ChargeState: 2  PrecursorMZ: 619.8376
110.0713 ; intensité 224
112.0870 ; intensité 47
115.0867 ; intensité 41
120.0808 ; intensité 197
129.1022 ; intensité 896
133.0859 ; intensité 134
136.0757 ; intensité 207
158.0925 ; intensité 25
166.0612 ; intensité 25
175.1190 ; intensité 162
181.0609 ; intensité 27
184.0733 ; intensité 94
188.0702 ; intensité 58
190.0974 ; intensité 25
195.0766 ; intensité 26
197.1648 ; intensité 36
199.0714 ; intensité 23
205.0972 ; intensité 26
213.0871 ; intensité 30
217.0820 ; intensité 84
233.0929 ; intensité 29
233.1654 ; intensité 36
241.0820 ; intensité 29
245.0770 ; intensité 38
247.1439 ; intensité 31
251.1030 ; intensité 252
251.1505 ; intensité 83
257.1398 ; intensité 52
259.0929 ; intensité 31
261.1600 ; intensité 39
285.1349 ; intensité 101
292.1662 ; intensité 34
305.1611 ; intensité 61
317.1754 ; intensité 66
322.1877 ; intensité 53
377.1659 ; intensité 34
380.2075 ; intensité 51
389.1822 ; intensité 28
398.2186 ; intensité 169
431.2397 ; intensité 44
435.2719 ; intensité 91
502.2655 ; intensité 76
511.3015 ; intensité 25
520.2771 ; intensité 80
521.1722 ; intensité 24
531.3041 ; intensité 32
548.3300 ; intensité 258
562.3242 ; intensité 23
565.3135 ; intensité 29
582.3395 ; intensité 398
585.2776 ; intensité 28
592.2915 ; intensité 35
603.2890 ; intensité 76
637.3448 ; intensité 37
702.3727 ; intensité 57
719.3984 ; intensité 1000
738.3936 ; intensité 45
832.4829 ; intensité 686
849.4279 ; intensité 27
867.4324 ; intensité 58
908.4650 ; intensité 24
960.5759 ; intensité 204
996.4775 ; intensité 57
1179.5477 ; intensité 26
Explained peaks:
719.3984  y5
832.4829  y6
582.3395  y4
251.1030  a2
110.0713  imm H
136.0757  imm Y
960.5759  y7
120.0808  imm F
398.2186  internal LHF
175.1190  y1
285.1349  internal HF
435.2719  y3
251.1505  internal LH
520.2771  b4
502.2655  b4-H2O
305.1611  y2-NH3
702.3727  y5-NH3
322.1877  y2
257.1398  internal HF-CO
112.0870  imm R-NH3
261.1600  internal FI
233.1654  internal FI-CO
292.1662  internal YK
565.3135  y4-NH3
389.1822  b3-H2O
158.0925  y1-NH3
511.3015  internal LHFI
562.3242  y8++
Call: DYKLHFIFR
Probability: 0.99
Next best: none
Modified residues: none | Elemental formula: C61H87N15O13 | Mass error: -0.1 ppm | Explained intensity: 63% | Bonds covered: 8 of 8 | Order not fixed by the main ion series: none

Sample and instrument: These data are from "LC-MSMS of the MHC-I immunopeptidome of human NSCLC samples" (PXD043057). Organism of origin: Homo sapiens. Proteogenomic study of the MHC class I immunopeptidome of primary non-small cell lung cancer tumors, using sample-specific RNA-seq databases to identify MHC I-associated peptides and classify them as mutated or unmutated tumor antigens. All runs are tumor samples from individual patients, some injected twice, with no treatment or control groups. Recorded for this sample: material: lung tumor tissue; clinical group: non-small cell lung carcinoma; extract: MHC class I immunoprecipitation (W6/32), eluted peptides. These are peptides measured without any protease digest. The peptides were measured on orbitrap.